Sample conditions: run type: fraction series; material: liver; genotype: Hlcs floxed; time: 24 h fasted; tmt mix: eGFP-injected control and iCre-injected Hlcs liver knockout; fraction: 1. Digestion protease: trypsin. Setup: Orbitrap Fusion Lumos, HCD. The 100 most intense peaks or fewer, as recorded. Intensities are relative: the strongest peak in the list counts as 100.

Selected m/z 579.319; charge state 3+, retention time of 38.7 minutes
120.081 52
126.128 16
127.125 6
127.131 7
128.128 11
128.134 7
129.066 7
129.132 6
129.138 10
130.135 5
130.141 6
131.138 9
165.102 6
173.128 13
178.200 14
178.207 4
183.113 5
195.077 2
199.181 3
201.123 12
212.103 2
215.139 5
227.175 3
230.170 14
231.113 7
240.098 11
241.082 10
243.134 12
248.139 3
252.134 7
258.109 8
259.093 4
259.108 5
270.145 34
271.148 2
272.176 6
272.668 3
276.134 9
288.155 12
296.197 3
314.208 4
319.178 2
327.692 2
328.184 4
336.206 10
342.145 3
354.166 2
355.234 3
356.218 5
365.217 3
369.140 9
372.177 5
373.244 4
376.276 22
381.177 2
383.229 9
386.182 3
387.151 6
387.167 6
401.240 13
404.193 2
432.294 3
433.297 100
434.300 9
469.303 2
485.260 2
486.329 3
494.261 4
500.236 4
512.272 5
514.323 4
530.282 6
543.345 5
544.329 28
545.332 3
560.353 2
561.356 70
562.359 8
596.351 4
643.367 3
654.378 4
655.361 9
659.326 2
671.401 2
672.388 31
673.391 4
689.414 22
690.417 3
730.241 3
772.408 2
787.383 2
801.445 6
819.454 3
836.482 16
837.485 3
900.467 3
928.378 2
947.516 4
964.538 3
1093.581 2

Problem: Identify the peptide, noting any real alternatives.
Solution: ISSLLEEQFQQGK[TMT6plex] - 99%

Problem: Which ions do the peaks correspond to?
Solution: 433.297 y2, 561.356 y3, 120.081 immonium F, 270.145 b3-H2O, 672.388 y4-NH3, 544.329 y3-NH3, 689.414 y4, 376.276 y1, 126.128 reporter ion, 836.482 y5, 230.170 cleaved tag, 401.240 b4, 173.128 a2, 243.134 int. LE, 288.155 b3, 201.123 b2, 240.098 int. EQ-H2O, 128.128 reporter ion, 129.138 reporter ion, 241.082 int. EE-H2O, 276.134 int. QF, 383.229 b4-H2O, 369.140 int. EEQ-H2O, 434.300 y2 13C, 131.138 reporter ion, 258.109 int. EQ, 562.359 y3 13C, 127.131 reporter ion, 128.134 reporter ion, 127.125 reporter ion, 129.132 reporter ion, 387.151 int. EEQ, 130.141 reporter ion, 183.113 b2-H2O, 372.177 int. LEE, 130.135 reporter ion, 543.345 y3-H2O, 215.139 int. LE-CO, 356.218 int. LLE, 314.208 int. SLL, 500.236 int. LEEQ, 259.093 int. EE, 373.244 a4, 947.516 y6-NH3, 673.391 y4-NH3 13C, 514.323 b5, 296.197 int. SLL-H2O, 199.181 int. LL-CO, 690.417 y4 13C, 643.367 b6, 819.454 y5-NH3, 248.139 int. QF-CO, 227.175 int. LL, 545.332 y3-NH3 13C, 837.485 y5 13C, 964.538 y6, 900.467 b8, 272.668 y3-NH3 2+, 486.329 a5, 354.166 int. LEE-H2O, 1093.581 y7, 671.401 y4-H2O, 271.148 b3-H2O 13C, 772.408 b7, 485.260 int. LLEE, 404.193 int. QFQ

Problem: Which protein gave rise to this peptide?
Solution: Small ribosomal subunit protein eS8 (Rps8, P62242), residues 158 to 170.